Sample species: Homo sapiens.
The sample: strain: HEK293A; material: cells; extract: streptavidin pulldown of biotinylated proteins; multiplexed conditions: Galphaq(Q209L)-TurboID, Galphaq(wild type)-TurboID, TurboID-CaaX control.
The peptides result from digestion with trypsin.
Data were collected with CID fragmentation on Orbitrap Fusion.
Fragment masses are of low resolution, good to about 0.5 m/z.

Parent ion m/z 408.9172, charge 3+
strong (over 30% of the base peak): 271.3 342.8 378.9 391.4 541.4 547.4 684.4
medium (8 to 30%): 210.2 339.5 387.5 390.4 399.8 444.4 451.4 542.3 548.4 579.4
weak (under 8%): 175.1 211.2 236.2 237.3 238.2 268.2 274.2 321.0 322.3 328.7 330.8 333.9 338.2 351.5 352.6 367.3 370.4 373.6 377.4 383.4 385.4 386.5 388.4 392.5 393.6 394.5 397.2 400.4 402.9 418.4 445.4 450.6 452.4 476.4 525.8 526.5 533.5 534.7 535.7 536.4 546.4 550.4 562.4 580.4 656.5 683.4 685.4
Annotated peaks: y1 (175.1) | y2 (274.2) | y3 (387.5) | y4 (444.4) | y5 (541.4) | y5²⁺ (271.3) | y6²⁺ (339.5) | b1 (418.4) | b2 (547.4) | b3 (684.4) | b3²⁺ (342.8) | b4²⁺ (391.4) | a1 (390.4) | y4 isotope (445.4) | y5 isotope (542.3) | b2 isotope (548.4) | b3 isotope (685.4)
ID: (+304.21)-LEHPGIVR, probability 99%
PTMs: a TMTpro tag on the N-terminus; Elemental formula: C49[13C]7H94N14[15N]2O14; Calculated mass: 1223.7311 Da; Bonds covered: 7 of 7; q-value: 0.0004; Observed mass: 1223.730 Da; Stretches of unproven order: none